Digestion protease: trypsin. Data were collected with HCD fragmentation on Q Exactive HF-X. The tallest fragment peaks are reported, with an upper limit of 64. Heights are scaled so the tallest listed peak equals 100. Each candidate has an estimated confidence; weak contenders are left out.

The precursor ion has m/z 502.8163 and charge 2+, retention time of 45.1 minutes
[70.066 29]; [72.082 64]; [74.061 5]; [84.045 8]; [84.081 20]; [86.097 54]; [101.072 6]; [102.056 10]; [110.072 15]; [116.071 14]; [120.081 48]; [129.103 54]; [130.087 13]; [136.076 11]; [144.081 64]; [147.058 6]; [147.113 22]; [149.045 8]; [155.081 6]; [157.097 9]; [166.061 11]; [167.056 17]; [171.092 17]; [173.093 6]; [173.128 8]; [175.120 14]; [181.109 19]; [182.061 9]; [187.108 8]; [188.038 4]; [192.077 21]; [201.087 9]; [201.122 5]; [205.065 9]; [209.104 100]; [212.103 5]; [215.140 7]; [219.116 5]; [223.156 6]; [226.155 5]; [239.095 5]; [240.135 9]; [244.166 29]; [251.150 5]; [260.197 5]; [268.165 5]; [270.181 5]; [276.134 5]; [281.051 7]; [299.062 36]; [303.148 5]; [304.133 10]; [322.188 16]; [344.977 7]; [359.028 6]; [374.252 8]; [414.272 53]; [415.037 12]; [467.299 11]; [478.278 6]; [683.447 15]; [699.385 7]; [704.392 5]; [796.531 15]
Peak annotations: 147.113 = y1 +K, 260.197 = y2 +L, 414.272 = y4 +PG, 683.447 = y7 +GVI, 796.531 = y8 +I, 467.299 = y9++ +H, 209.104 = b2 +AH, 322.188 = b3 +I, 478.278 = b5 +GV, 129.103 = y1-H2O, 130.087 = y1-NH3, 181.109 = a2, 155.081 = internal-PG, 157.097 = internal-GV, 223.156 = internal-HI-CO, 251.150 = internal-HI, 268.165 = internal-IPG, 270.181 = internal-IGV, 70.066 = imm P, 72.082 = imm V, 84.081 = imm K-NH3, 86.097 = imm L/I, 110.072 = imm H
Rank 1: AHIGVIPGLK, confident
Molecular formula: C47H81N13O11
Calculated monoisotopic mass: 1003.6179 Da
Precursor mass error: +0.2 ppm
Intensity explained: 53%
Order not fixed by the main ion series: G4-V5, P7-G8